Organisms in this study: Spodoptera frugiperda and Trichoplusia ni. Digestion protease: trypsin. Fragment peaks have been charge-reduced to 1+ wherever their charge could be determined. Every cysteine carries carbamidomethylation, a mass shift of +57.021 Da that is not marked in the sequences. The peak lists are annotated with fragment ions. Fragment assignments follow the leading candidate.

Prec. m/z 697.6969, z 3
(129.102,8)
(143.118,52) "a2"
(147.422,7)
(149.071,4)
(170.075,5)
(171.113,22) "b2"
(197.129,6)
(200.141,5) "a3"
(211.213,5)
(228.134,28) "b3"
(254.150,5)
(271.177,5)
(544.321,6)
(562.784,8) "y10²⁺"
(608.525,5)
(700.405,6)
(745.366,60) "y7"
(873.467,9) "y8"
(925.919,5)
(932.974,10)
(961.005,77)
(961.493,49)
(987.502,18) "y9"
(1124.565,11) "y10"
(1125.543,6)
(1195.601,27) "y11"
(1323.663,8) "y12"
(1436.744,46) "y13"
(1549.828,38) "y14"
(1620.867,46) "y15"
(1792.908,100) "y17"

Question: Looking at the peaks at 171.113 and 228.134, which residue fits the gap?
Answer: A gap of 57.021 fits glycine (G), residue mass 57.021.

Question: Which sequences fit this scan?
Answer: GLGAGDALLQAHNKPSSAMPR
Chance of being right: 99%

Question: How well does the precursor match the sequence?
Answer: Using the theoretical m/z of 697.6970, one obtains an error of -0.1 ppm.

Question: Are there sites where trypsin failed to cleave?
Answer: Missed cleavages: none.

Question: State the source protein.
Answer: Aminopeptidase W07G4.4 (LOC113506144, A0A7E5WVD4, Trichoplusia ni), residues 434 to 454.